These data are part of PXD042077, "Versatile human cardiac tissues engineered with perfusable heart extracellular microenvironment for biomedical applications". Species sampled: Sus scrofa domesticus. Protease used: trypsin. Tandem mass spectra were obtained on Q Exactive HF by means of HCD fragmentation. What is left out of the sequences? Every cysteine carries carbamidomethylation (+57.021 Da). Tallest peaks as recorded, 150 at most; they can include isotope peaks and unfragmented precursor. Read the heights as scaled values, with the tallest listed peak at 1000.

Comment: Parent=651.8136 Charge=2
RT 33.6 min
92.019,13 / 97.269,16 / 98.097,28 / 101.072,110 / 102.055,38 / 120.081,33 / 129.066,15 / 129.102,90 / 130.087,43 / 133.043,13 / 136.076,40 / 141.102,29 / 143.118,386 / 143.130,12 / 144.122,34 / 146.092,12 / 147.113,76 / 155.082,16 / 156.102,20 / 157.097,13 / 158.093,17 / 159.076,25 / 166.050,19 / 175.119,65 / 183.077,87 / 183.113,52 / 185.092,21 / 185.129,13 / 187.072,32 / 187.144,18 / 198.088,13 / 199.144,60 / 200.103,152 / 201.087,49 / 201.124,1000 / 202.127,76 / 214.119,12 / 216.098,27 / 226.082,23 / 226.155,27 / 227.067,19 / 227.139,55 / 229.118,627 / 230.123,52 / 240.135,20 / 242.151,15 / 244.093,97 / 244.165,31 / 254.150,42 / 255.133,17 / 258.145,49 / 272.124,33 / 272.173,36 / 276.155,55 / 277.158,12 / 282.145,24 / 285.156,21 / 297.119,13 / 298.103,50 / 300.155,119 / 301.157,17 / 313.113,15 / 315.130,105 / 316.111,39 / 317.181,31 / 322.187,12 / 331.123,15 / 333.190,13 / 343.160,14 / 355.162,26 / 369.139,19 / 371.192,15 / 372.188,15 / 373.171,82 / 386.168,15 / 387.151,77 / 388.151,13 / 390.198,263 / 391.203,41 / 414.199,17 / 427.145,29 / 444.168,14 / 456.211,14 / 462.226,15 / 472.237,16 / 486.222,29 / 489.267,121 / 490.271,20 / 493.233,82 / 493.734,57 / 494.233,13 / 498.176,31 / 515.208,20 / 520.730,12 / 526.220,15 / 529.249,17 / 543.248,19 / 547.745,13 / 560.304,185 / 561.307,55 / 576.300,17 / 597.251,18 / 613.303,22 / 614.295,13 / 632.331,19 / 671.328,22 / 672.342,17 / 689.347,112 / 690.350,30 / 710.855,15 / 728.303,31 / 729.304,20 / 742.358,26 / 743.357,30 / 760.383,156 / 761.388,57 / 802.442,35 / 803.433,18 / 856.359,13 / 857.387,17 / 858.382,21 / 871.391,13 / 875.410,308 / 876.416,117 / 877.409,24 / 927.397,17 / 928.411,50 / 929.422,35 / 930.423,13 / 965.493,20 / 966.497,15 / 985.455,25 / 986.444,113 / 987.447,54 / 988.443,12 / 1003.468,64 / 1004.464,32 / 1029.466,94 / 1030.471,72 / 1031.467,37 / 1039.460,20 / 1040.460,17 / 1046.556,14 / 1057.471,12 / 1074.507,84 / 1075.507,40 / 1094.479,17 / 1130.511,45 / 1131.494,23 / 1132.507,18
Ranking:
1. DLAQDAEAVNEK 0.99
Theoretical neutral mass: 1301.6099 Da
Precursor error: +2.1 ppm
Cleavages seen: 10 of 11
Neutral mass: 1301.613 Da
Order not fixed by the main ion series: D1-L2
Fragment ions:
immonium Q: 101.072
immonium E: 102.055
y1-H2O: 129.102
y1-NH3: 130.087
y1: 147.113
int(DA-CO): 159.076
int(AE-H2O): 183.077
int(LA): 185.129
int(DA): 187.072
int(AQ): 200.103
int(AE): 201.087
a2: 201.124
a2 13C: 202.127
int(VN): 214.119
int(QD-CO): 216.098
b2: 229.118
b2 13C: 230.123
int(QD): 244.093
y2-H2O: 258.145
int(AEA): 272.124
y2: 276.155
y2 13C: 277.158
b3-H2O: 282.145
int(AVN): 285.156
b3: 300.155
b3 13C: 301.157
int(AQD): 315.130
int(VNE): 343.160
int(AEAV): 371.192
y3-H2O: 372.188
y3-NH3: 373.171
int(AQDA): 386.168
int(DAEA): 387.151
int(DAEA) 13C: 388.151
y3: 390.198
y3 13C: 391.203
int(EAVN): 414.199
y4-NH3: 472.237
y4: 489.267
y4 13C: 490.271
y9-H2O 2+: 493.233
y9-H2O 2+ 13C: 493.734
y9-H2O 2+ 13C2: 494.233
b5-NH3: 526.220
y10-NH3 2+: 529.249
y5: 560.304
y5 13C: 561.307
b6-NH3: 597.251
y6: 689.347
y6 13C: 690.350
y7-NH3: 743.357
y7: 760.383
y7 13C: 761.388
y8-NH3: 858.382
y8: 875.410
y8 13C: 876.416
y9-H2O: 985.455
y9-NH3: 986.444
y9-NH3 13C: 987.447
y9-NH3 13C2: 988.443
y9: 1003.468
y9 13C: 1004.464
y10-NH3: 1057.471
y10: 1074.507
y10 13C: 1075.507